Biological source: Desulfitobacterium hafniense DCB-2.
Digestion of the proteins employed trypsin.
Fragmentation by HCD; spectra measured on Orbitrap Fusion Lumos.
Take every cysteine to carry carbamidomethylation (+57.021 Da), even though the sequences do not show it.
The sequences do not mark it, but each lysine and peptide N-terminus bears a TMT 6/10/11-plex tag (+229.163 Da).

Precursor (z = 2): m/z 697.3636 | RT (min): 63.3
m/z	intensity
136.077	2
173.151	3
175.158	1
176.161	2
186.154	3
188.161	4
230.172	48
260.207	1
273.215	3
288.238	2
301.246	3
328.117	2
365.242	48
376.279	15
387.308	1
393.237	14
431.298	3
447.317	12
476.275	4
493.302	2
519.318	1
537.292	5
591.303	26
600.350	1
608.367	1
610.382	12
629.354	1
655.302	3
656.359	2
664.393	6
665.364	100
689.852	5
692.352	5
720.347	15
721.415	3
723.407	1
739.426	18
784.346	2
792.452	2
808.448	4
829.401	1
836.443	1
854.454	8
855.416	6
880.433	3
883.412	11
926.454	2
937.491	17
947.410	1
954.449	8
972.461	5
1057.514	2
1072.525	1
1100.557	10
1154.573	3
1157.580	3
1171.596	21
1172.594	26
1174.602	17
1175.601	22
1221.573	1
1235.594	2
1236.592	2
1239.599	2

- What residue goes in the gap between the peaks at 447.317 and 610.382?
  The spacing comes out at 163.065. That corresponds to tyrosine (Y), residue mass 163.063.

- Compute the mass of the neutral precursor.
  (m/z − 1.00728) × 2 = 1392.713 Da.

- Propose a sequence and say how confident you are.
  * YM[Oxidation]DEYAK | secure, 99%

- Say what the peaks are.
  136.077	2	Y immonium
173.151	3	none
175.158	1	none
176.161	2	none
186.154	3	none
188.161	4	none
230.172	48	intact tag
260.207	1	none
273.215	3	none
288.238	2	none
301.246	3	none
328.117	2	none
365.242	48	a1
376.279	15	y1
387.308	1	none
393.237	14	b1
431.298	3	none
447.317	12	y2
476.275	4	b2-CH4SO
493.302	2	none
519.318	1	none
537.292	5	none
591.303	26	b3-CH4SO
600.350	1	none
608.367	1	none
610.382	12	y3
629.354	1	none
655.302	3	b3
656.359	2	none
664.393	6	none
665.364	100	precursor-CH4SO²⁺
689.852	5	none
692.352	5	none
720.347	15	b4-CH4SO
721.415	3	y4-H2O
723.407	1	none
739.426	18	y4
784.346	2	b4
792.452	2	none
808.448	4	none
829.401	1	none
836.443	1	y5-H2O
854.454	8	y5
855.416	6	none
880.433	3	none
883.412	11	b5-CH4SO
926.454	2	none
937.491	17	y6-CH4SO
947.410	1	b5
954.449	8	b6-CH4SO
972.461	5	none
1057.514	2	none
1072.525	1	none
1100.557	10	none
1154.573	3	none
1157.580	3	none
1171.596	21	none
1172.594	26	none
1174.602	17	none
1175.601	22	none
1221.573	1	none
1235.594	2	none
1236.592	2	none
1239.599	2	none

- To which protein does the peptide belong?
  Pyruvate:ferredoxin oxidoreductase (Dhaf_0054, B8FY18), residues 245 to 251.